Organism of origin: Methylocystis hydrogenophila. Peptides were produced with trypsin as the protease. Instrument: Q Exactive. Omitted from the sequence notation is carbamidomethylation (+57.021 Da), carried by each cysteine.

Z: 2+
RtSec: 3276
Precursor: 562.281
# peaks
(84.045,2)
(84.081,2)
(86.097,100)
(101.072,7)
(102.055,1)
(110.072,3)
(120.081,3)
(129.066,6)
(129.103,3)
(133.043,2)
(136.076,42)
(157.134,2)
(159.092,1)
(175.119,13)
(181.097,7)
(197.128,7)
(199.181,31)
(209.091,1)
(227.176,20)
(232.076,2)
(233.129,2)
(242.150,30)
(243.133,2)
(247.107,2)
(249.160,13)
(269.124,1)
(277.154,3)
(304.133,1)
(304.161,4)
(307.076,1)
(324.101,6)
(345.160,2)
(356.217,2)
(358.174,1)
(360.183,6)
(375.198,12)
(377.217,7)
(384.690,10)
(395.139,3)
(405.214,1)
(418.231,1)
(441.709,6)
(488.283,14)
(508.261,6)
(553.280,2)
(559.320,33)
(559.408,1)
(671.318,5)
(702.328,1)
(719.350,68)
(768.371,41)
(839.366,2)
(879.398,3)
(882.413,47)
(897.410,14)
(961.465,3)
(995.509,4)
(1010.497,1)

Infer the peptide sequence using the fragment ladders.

Precursor: m/z 562.281; charge: 2+; neutral mass: 1122.547 Da.

Take water plus a proton (19.018) as the start and read the y series from the C-terminus:
y1 175.119: +156.101 = R
y2 304.161: +129.042 = E
y3 375.198: +71.037 = A
y4 488.283: +113.085 = L/I
y5 559.320: +71.037 = A
y6 719.350: +160.030 = C(+57.02)
y7 882.413: +163.063 = Y
MH+ - last y ion: 241.14 = a gap, perhaps L/I + Q

The b series is read from the N-terminus and starts from a proton (1.007):
b? 129.066: +128.059 = a gap, perhaps Q, or A + G
b? 242.150: +113.084 = L/I
b? 405.214: +163.064 = Y

Reading, N- to C-terminus: (128.059 Da)LYCALAER (unresolved stretches are given as masses). L = Leu or Ile.

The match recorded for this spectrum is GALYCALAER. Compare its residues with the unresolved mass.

The gap of 128.059 is GA, calculated 128.059.
Whole peptide: calculated 1122.549 Da, measured 1122.547.

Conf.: high
Interpreted peaks: 175.119: y1; 304.161: y2; 375.198: y3; 488.283: y4; 559.320: y5; 719.350: y6; 360.183: y6(2+); 882.413: y7; 441.709: y7(2+); 129.066: b2; 242.150: b3; 405.214: b4; 358.174: y3-NH3; 702.328: y6-NH3; 101.072: a2; 553.280: precursor-H2O(2+); 232.076: CA internal; 249.160: LY-CO internal; 277.154: LY internal; 324.101: YC internal; 345.160: CAL internal; 395.139: YCA internal; 84.045: imm E-H2O; 86.097: imm L/I; 102.055: imm E; 133.043: imm C(cam); 136.076: imm Y
Likely also present: LLEPYMTTR (2+), giving 227.176: b2; 356.217: b3; 377.217: y3; 671.318: y5; 768.371: y6; 897.410: y7; 1010.497: y8